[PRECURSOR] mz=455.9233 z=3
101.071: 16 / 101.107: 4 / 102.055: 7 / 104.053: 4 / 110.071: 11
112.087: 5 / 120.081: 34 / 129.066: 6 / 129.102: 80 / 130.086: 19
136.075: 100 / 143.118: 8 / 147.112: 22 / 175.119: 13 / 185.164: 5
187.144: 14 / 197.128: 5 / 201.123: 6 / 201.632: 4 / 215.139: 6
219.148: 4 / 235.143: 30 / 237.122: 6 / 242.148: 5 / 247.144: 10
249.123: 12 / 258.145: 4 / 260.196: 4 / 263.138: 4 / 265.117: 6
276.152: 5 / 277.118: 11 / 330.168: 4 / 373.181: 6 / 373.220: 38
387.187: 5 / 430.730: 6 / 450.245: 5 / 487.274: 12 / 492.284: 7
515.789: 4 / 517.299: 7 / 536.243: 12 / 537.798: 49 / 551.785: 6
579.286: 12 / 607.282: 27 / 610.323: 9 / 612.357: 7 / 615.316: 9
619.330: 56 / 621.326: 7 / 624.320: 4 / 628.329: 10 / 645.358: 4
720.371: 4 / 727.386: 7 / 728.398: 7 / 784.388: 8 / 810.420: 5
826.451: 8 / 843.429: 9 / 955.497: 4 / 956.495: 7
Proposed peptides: {"KYTLDLTERAR": "90%"}
Mods: none; Molecular formula: C59H100N18O19; Mass error: +5.0 ppm; Bond coverage: 7 of 10; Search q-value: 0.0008; Order not fixed by the main ion series: L6-E8, R9-A10
Marked peaks: {"101.107": "a1+", "102.055": "E immonium", "112.087": "R-NH3 immonium", "136.075": "Y immonium", "175.119": "y1+", "201.632": "y3++", "330.168": "internal TLD", "373.220": "y6++", "430.730": "y7++", "450.245": "precursor-NH3+++", "487.274": "y8++", "537.798": "y9++", "610.323": "y10-H2O++", "615.316": "y5-NH3+", "619.330": "y10++", "621.326": "b5+", "728.398": "y6-NH3+", "843.429": "y7-NH3+"}

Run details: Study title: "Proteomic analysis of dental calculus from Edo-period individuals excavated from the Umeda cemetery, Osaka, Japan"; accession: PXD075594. Recorded for this sample: organism: Homo sapiens; material: dental calculus (archaeological). Proteolysis: trypsin. Tandem mass spectra were obtained on Q Exactive Plus by means of HCD fragmentation.